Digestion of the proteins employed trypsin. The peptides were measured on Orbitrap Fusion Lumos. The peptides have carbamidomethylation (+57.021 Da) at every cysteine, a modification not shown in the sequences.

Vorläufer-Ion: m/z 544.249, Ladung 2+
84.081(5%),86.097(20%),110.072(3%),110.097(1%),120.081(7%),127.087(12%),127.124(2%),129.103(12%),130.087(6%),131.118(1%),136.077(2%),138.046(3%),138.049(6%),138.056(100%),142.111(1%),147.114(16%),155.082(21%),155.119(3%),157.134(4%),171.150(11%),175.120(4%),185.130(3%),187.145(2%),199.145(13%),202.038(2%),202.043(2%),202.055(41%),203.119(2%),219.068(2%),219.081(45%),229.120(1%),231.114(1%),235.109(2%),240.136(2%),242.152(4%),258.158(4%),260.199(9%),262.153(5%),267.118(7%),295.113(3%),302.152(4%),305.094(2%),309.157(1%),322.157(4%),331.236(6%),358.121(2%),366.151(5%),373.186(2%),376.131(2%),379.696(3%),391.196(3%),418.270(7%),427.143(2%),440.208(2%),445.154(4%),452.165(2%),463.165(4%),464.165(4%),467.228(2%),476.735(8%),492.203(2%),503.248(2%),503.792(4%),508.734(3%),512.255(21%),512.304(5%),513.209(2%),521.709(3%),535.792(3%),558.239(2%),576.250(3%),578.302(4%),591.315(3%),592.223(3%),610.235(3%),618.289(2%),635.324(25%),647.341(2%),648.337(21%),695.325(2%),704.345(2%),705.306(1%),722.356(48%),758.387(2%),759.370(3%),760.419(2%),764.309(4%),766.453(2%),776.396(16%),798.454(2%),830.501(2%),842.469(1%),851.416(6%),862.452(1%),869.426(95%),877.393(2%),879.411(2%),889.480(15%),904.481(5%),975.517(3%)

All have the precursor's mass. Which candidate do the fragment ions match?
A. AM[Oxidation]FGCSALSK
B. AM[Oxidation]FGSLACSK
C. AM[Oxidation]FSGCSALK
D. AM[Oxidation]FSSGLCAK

C

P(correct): 0.99
Fragment annotation: 84.081 (imm(K-17)); 86.097 (imm(L/I)); 120.081 (imm(F)); 129.103 (y1-18); 130.087 (y1-17); 147.114 (y1); 155.082 (b2-64); 219.081 (b2); 260.199 (y2); 302.152 (b3-64); 305.094 (int SGC); 309.157 (y6-18^2); 331.236 (y3); 366.151 (b3); 376.131 (int GCSA); 418.270 (y4); 452.165 (int FSGC); 476.735 (y9-64^2); 508.734 (y9^2); 512.255 (p-64^2); 578.302 (y5); 635.324 (y6); 704.345 (y7-18); 722.356 (y7); 764.309 (b8-64); 851.416 (y8-18); 869.426 (y8); 877.393 (b9-64)
Probably co-isolated: VVIQGTVESR [z=2] - 175.120 (y1); 199.145 (b2); 262.153 (y2); 391.196 (y3); 591.315 (y5); 648.337 (y6); 776.396 (y7); 889.480 (y8)